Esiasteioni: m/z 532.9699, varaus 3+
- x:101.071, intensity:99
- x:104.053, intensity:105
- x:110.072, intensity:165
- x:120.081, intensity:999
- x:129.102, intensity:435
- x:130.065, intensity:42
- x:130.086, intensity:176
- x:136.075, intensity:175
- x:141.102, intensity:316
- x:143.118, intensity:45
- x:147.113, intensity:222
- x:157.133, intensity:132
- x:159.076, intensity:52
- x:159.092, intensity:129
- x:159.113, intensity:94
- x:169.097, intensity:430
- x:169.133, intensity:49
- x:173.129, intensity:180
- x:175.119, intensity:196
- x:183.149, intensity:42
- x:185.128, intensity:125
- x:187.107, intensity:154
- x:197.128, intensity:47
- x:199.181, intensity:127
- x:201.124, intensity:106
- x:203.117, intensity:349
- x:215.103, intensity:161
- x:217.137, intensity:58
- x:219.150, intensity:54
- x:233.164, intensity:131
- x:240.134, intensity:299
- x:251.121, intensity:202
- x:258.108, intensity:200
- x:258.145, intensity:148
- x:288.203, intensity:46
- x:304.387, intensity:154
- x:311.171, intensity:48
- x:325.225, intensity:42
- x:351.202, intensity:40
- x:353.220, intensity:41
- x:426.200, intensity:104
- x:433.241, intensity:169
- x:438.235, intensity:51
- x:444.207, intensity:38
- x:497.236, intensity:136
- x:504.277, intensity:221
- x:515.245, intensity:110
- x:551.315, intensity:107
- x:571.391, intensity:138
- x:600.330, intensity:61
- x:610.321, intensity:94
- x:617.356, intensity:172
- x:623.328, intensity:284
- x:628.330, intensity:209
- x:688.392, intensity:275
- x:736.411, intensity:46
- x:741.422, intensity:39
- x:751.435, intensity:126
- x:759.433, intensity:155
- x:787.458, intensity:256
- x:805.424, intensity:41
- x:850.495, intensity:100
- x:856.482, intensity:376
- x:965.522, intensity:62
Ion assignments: none made
Matches: unassigned
Measured neutral mass: 1595.888 Da

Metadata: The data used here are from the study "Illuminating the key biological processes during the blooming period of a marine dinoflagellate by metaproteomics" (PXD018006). In terms of species, the sample is from Prorocentrum donghaiense. Conditions of this sample: material: cells (field phytoplankton); setting: coastal sea, dinoflagellate bloom area; extract: tryptic peptides, high-pH reversed-phase fraction. The protease here was trypsin. Instrument: Q Exactive HF (fragmentation by HCD).